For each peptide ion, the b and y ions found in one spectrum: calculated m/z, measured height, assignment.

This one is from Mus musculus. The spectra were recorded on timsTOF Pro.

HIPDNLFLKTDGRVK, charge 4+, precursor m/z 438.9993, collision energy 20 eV
338.193 66 y6²⁺
345.682 44 b6²⁺
402.240 47 y7²⁺
458.782 77 y8²⁺
463.230 66 b4
532.317 100 y9²⁺
577.273 75 b5
588.859 46 y10²⁺
645.880 44 y11²⁺
675.378 33 y6
676.354 28 b12²⁺
690.357 41 b6
703.394 47 y12²⁺
803.473 24 y7
837.425 20 b7
916.557 6 y8

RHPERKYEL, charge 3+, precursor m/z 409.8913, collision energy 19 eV
354.706 85 y5²⁺
402.733 82 b6²⁺
424.208 67 y3
467.753 63 y7²⁺
484.265 89 b7²⁺
520.263 20 b4
536.283 57 y8²⁺
548.786 100 b8²⁺
837.446 22 y6
934.499 19 y7

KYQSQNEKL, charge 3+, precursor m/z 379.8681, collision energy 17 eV
359.690 86 y6²⁺
389.239 32 y3
420.224 100 b3
503.282 82 y4
507.256 91 b4
631.341 53 y5
635.315 66 b5
718.373 47 y6
749.358 68 b6
878.400 61 b7

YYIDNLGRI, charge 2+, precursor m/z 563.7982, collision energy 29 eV
327.134 49 b2
345.224 34 y3
458.309 23 y4
555.245 36 b4
572.352 27 y5
669.288 22 b5
687.378 100 y6
782.372 24 b6
800.462 60 y7
963.526 29 y8

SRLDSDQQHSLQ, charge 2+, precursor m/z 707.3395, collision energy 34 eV
347.193 54 y3
357.224 41 b3
472.251 58 b4
484.251 66 y4
612.310 79 y5
674.310 71 b6
740.369 61 y6
802.369 72 b7
855.396 38 y7
930.428 35 b8
942.428 36 y8
1067.486 100 b9